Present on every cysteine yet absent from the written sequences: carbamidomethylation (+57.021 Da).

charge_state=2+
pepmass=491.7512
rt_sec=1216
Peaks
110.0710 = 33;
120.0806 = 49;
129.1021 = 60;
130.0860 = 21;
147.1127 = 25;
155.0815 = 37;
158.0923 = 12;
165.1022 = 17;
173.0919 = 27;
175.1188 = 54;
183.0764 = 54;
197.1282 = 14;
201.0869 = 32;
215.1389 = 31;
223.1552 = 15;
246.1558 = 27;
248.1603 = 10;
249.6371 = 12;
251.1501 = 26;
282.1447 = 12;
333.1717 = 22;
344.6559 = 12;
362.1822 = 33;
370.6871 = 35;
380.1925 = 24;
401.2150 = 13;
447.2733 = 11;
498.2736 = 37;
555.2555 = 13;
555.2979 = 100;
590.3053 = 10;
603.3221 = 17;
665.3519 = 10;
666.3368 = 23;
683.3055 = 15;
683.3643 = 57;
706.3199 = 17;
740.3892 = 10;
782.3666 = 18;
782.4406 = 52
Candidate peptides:
- (ac)-SAVQGPPER | 99%
Modified residues: acetylation on the N-terminus | Molecular formula: C41H67N13O15 | Calculated mass: 981.4880 Da | Mass error: -0.1 ppm
Interpreted peaks: 158.09 -> y1-NH3 | 173.09 -> a2 | 175.12 -> y1 | 183.08 -> b2-H2O | 201.09 -> b2 | 249.64 -> y4++ | 282.14 -> b3-H2O | 333.17 -> y6-H2O++ | 380.19 -> int QGPP | 401.22 -> y3

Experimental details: Taxonomy: Homo sapiens. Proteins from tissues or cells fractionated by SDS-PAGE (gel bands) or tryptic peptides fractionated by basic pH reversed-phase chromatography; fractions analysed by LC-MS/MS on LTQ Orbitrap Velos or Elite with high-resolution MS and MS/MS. For digestion, trypsin was used. Fragmentation by HCD.